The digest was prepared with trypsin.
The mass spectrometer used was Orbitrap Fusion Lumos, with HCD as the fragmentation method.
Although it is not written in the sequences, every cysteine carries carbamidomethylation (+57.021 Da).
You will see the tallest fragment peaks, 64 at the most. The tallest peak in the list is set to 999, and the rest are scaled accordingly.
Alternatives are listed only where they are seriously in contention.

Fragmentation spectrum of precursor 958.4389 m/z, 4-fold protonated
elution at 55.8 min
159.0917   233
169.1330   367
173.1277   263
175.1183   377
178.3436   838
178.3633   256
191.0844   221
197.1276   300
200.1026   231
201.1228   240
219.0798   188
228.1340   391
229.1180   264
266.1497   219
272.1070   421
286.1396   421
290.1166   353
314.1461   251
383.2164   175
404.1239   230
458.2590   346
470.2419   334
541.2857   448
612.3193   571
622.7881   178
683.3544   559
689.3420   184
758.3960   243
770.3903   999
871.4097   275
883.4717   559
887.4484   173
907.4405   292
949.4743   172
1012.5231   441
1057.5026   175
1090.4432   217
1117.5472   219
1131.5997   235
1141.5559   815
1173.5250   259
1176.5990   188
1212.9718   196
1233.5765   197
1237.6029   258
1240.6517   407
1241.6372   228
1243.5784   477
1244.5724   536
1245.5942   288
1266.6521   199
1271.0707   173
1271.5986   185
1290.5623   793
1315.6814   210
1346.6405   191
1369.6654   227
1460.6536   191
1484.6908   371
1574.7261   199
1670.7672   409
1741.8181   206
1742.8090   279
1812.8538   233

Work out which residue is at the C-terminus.
R, that is, arginine.

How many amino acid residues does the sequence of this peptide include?
36 residues.

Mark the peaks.
175.1183 [y_1]; 383.2164 [y_3]; 470.2419 [y_4]; 541.2857 [y_5]; 612.3193 [y_6]; 683.3544 [y_7]; 770.3903 [y_8]; 883.4717 [y_9]; 1012.5231 [y_10]; 1141.5559 [y_11]; 1369.6654 [y_13]; 1484.6908 [y_14]; 1670.7672 [y_15]; 1741.8181 [y_16]; 871.4097 [y_16++]; 1812.8538 [y_17]; 1271.0707 [y_24++]; 201.1228 [b_2]; 458.2590 [b_4]; 887.4484 [b_8]; 1290.5623 [b_12]; 173.1277 [a_2]; 169.1330 [int PV-CO]; 197.1276 [int PV]; 200.1026 [int AQ]; 229.1180 [int EV]; 404.1239 [int CAGD]; 159.0917 [imm(W)]; 1742.8090 [y_16 M+1]

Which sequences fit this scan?
- SIKEAQETCAGDPVSGECVAAWDEVEELSAAASHAR - 0.99

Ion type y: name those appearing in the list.
y1, y3, y4, y5, y6, y7, y8, y9, y10, y11, y13, y14, y15, y16, y17 and y24.

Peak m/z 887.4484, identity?
The signal at m/z 887.4484 corresponds to b_8, namely the first 8 residues (SIKEAQET), charge 1+.

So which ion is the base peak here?
m/z 770.3903: y_8, the last 8 residues (SAAASHAR), charge 1+.

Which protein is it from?
Calvin cycle protein CP12-2, chloroplastic (CP12-2, Q9LZP9), residues 67 to 102 (shared; other genes: 1).